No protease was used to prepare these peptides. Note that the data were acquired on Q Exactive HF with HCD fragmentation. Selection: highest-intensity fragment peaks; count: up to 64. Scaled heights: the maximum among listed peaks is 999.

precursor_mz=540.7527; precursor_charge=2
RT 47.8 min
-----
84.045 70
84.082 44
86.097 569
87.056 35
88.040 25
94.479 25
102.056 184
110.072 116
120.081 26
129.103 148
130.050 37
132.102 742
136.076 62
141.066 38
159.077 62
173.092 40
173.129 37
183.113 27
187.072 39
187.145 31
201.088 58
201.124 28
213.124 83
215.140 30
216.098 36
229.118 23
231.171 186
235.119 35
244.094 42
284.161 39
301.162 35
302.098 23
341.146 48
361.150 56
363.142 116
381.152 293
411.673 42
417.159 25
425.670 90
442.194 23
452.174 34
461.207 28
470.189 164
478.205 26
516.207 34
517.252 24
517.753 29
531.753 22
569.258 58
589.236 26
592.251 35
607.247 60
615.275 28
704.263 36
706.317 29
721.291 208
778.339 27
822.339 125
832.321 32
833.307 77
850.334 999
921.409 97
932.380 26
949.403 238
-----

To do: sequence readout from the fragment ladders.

A neutral mass of 1079.491 Da follows from the precursor at m/z 540.7527 with charge 2+.

Beginning at a proton (1.007), read the b ions from the N-terminus:
b2 244.094: +243.087 = a gap (could be D + Q, or E + N, or G + W, in either order)
b3 381.152: +137.058 = H
b4 478.205: +97.053 = P
b ion 592.251: +114.046 = maybe N, or G + G
b ion 721.291: +129.040 = E
b ion 850.334: +129.043 = E
b ion 949.403: +99.069 = V
Gap from the last b ion to MH+ - H2O: 113.08 = L/I

What the steps support is <243.087>HP<114.046>EEVL; they leave the rest open. Mass does not tell L from I, so L stands for either.

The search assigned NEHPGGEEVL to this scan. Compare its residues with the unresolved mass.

- NE: calculated 243.086, observed 243.087
- GG: calculated 114.043, observed 114.046
The peptide's calculated mass is 1079.488 Da.

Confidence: firm, 99%
Peak labels:
  84.045 imm(E-H2O)
  86.097 imm(L/I)
  87.056 a1
  102.056 imm(E)
  110.072 imm(H)
  132.102 y1
  159.077 internal GE-CO
  187.072 internal GE
  201.124 internal EV-CO
  216.098 a2
  229.118 internal EV
  231.171 y2
  235.119 internal HP
  244.094 b2
  341.146 internal PGGE
  361.150 b7^2
  363.142 b3-H2O
  381.152 b3
  417.159 b8-NH3^2
  425.670 b8^2
  470.189 internal PGGEE
  478.205 b4
  569.258 internal PGGEEV
  592.251 b6
  704.263 b7-NH3
  721.291 b7
  822.339 a8
  832.321 b8-H2O
  833.307 b8-NH3
  850.334 b8
  921.409 a9
  932.380 b9-NH3
  949.403 b9